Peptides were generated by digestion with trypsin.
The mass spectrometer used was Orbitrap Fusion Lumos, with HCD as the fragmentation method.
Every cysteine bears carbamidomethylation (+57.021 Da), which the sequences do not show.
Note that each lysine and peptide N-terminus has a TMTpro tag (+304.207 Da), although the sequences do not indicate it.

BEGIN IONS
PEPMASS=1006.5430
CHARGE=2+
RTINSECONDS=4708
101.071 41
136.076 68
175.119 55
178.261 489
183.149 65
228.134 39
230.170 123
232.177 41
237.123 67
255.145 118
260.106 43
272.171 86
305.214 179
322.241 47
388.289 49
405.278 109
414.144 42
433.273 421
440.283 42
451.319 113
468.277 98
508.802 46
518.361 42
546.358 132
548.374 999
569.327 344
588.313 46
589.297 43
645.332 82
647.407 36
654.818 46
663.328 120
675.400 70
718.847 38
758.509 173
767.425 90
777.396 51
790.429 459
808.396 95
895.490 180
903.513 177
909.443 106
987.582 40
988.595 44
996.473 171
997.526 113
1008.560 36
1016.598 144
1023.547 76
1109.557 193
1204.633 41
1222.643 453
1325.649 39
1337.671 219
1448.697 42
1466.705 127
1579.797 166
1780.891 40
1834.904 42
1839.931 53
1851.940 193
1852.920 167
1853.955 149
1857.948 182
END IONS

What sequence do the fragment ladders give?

At charge 2+, a precursor m/z of 1006.5430 gives a neutral mass of 2011.071 Da.

Here is the y series, read from the C-terminus and starting from water plus a proton (19.018):
y1 175.119: +156.101 = R
y2 272.171: +97.052 = P
y? 588.313: +316.142 = possibly C(+57.02) + R
y? 645.332: +57.019 = G
y? 808.396: +163.064 = Y
y? 909.443: +101.047 = T
y? 996.473: +87.030 = S
y? 1109.557: +113.084 = L/I
y? 1222.643: +113.086 = L/I
y? 1337.671: +115.028 = D
y? 1466.705: +129.034 = E
y? 1579.797: +113.092 = L/I
Difference between MH+ and the last y ion: 432.28 = Q with the terminal +304.21

In the b series, reading runs from the N-terminus and begins at a proton (1.007):
b1 433.273: +432.266 = Q with the terminal +304.21
b2 546.358: +113.085 = L/I
b3 675.400: +129.042 = E
b4 790.429: +115.029 = D
b5 903.513: +113.084 = L/I
b6 1016.598: +113.085 = L/I

That gives QLEDLLSTYG[316.142 Da]PR; these steps do not settle the rest. Read L as L or I.

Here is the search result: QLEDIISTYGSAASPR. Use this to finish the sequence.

316.142 = SAAS (calculated 316.138)
The peptide's calculated mass is 2011.055 Da.

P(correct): 0.90
Peak identities: y1 (175.119), y2 (272.171), y6 (588.313), y7 (645.332), y8 (808.396), y9 (909.443), y10 (996.473), y11 (1109.557), y12 (1222.643), y13 (1337.671), y14 (1466.705), y15 (1579.797), b1 (433.273), b2 (546.358), b3 (675.400), b4 (790.429), b5 (903.513), b6 (1016.598), y2-NH3 (255.145), y12-H2O (1204.633), y14-H2O (1448.697), a1 (405.278), a2 (518.361), a3 (647.407), a6 (988.595), prec-H2O 2+ (997.526), Q immonium (101.071), Y immonium (136.076), tag ion (305.214)